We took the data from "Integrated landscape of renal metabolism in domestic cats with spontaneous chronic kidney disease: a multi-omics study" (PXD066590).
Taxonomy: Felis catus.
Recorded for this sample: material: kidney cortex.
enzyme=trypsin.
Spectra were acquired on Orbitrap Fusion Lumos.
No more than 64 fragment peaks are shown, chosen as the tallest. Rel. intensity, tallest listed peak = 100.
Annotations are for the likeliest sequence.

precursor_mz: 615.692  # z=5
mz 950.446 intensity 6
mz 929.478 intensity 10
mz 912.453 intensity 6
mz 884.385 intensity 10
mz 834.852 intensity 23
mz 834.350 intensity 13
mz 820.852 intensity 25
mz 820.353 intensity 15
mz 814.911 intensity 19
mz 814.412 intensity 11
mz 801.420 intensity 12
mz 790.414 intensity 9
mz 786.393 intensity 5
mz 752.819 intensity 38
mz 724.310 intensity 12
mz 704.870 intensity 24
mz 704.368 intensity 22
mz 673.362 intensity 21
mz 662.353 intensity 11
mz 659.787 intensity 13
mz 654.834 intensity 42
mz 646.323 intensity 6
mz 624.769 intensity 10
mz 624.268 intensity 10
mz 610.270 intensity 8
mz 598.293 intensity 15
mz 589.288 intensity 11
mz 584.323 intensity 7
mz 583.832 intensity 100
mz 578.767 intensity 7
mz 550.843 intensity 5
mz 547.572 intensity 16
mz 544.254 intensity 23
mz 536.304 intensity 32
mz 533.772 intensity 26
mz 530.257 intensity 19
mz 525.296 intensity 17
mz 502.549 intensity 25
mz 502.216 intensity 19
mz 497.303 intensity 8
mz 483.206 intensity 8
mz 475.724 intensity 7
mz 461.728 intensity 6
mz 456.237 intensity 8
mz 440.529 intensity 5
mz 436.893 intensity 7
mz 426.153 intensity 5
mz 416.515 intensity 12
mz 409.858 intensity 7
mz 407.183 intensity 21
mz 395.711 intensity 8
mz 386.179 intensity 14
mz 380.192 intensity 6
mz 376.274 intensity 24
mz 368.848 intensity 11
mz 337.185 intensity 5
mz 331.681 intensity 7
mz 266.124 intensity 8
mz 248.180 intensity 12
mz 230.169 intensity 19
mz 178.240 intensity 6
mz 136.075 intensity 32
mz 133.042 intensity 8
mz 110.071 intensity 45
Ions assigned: [(110.071, "H immonium"), (133.042, "C(cam) immonium"), (136.075, "Y immonium"), (230.169, "whole tag"), (266.124, "internal-HQ"), (331.681, "b_4²⁺"), (337.185, "y_3²⁺"), (376.274, "y_1"), (380.192, "internal-LEH"), (395.711, "b_5²⁺"), (416.515, "b_8³⁺"), (426.153, "internal-HQC(cam)"), (436.893, "y_8³⁺"), (475.724, "b_6²⁺"), (483.206, "b_10³⁺"), (497.303, "a_3"), (502.216, "b_11³⁺"), (502.549, "b_11³⁺ 13C"), (525.296, "b_3"), (533.772, "y_6²⁺"), (536.304, "y_2"), (544.254, "b_7²⁺"), (589.288, "y_7-H2O²⁺"), (598.293, "y_7²⁺"), (624.268, "b_8²⁺"), (624.769, "b_8²⁺ 13C"), (646.323, "y_8-NH3²⁺"), (654.834, "y_8²⁺"), (659.787, "b_9²⁺"), (662.353, "b_4"), (673.362, "y_3"), (704.368, "y_9²⁺"), (704.870, "y_9²⁺ 13C"), (724.310, "b_10²⁺"), (752.819, "b_11²⁺"), (790.414, "b_5"), (801.420, "y_4"), (814.412, "y_11²⁺"), (814.911, "y_11²⁺ 13C"), (834.350, "b_12²⁺"), (834.852, "b_12²⁺ 13C"), (912.453, "y_5-NH3"), (929.478, "y_5"), (950.446, "b_6")]
Assignment: (tmt)-TGHHQC(cam)HC(cam)AEGYVLEHQQHC(cam)K(tmt)
Match probability: 99%
Formula: C123[13C]8H198N40[15N]2O38S3; Theoretical neutral mass: 3073.4223 Da; From protein: EGF-like domain-containing protein (LRP2, A0ABI8A380); Location: 366-386; Neutral mass: 3073.424 Da